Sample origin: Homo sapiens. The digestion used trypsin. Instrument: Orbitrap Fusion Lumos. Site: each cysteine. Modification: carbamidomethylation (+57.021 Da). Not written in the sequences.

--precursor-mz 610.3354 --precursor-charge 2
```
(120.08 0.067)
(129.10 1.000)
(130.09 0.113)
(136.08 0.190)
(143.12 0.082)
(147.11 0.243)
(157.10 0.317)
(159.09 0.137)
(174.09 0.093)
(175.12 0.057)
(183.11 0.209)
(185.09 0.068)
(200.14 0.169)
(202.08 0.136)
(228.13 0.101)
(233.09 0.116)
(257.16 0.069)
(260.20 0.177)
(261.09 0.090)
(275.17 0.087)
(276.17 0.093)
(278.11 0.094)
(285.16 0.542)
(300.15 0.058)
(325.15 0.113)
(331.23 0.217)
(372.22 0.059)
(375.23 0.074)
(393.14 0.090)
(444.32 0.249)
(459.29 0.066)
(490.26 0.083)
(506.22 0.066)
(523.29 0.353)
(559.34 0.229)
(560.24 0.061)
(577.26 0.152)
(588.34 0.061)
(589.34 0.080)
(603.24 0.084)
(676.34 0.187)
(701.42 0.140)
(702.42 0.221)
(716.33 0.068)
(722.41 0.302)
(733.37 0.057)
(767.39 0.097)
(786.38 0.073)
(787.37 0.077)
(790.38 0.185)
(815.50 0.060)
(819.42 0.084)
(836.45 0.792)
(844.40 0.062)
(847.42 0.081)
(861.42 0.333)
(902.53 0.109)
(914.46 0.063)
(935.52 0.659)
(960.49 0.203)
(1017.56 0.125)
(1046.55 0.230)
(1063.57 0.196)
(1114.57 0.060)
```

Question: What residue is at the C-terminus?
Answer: Residue: lysine (K).

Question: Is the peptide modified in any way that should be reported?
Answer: No.

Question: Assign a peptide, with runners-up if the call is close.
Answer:
* GVQVNYDLALK, confident, 99%

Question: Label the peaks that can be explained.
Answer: 129.10 (a2) | 836.45 (y7) | 935.52 (y8) | 285.16 (b3) | 523.29 (y9-H2O++) | 157.10 (b2) | 722.41 (y6) | 444.32 (y4) | 147.11 (y1) | 1046.55 (y9-NH3) | 559.34 (y5) | 331.23 (y3) | 1063.57 (y9) | 136.08 (immonium Y) | 260.20 (y2) | 200.14 (internal-VQ-CO) | 130.09 (y1-NH3) | 228.13 (internal-VQ) | 278.11 (internal-NY) | 393.14 (internal-NYD) | 819.42 (y7-NH3) | 257.16 (a3) | 506.22 (internal-NYDL) | 300.15 (internal-DLA)

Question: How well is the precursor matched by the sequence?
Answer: Calc. m/z 610.3377, error -3.8 ppm.

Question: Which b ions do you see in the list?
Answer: b2 and b3.

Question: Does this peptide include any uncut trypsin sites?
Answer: None were missed.

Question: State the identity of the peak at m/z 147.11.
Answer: m/z 147.11 is due to y1, that is, the last residue (K), charge 1+.